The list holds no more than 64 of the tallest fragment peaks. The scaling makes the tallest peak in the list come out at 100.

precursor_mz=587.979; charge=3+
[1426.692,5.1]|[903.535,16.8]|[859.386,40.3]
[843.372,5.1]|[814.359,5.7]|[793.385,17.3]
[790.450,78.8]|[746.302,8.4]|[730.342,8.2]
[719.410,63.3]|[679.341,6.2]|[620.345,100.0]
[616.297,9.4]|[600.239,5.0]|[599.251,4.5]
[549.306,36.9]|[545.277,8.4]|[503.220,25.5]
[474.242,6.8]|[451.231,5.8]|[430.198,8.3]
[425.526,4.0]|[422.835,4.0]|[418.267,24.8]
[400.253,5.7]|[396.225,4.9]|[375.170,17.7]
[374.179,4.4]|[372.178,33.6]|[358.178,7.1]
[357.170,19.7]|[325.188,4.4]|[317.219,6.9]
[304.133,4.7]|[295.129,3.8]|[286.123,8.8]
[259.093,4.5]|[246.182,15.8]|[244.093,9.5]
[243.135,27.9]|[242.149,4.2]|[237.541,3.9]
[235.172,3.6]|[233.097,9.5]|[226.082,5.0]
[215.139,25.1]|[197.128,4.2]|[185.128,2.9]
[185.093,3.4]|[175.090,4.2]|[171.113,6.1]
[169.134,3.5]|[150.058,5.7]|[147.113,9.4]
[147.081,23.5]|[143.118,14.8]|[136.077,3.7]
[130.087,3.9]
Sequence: LEEMINELAVAMTAVK
Posterior probability: 99%
Alternative assignments: none
Modified residues: none; Formula: C76H132N18O25S2; Calculated mass: 1760.9052 Da; Matched intensity: 76%; Cleavages seen: 14 of 15; Protein: Transmembrane emp24 domain-containing protein 2 (Tmed2, Q9R0Q3); Protein positions: 130-145; Organism: Mus musculus; Stretches of unproven order: L1-E2
Ion assignments:
* 130.087 = y1-NH3
* 143.118 = AV-CO internal
* 147.113 = y1
* 171.113 = AV internal
* 185.128 = LA internal
* 215.139 = a2
* 226.082 = NE-H2O internal
* 233.097 = MT internal
* 242.149 = AVA internal
* 243.135 = b2
* 244.093 = NE internal
* 246.182 = y2
* 259.093 = EE internal
* 286.123 = AMT-H2O internal
* 304.133 = AMT internal
* 317.219 = y3
* 372.178 = b3
* 375.170 = AMTA internal
* 400.253 = y4-H2O
* 418.267 = y4
* 503.220 = b4
* 549.306 = y5
* 616.297 = b5
* 620.345 = y6
* 719.410 = y7
* 730.342 = b6
* 790.450 = y8
* 859.386 = b7
* 903.535 = y9

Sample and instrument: The sample material stems from Mus musculus. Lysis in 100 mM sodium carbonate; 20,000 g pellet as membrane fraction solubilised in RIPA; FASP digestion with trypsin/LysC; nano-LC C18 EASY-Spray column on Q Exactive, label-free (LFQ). Recorded for this sample: strain: A20; tumor type: B cell lymphoma; extract: membrane-enriched fraction. For digestion, trypsin was used. Instrument: Q Exactive, HCD.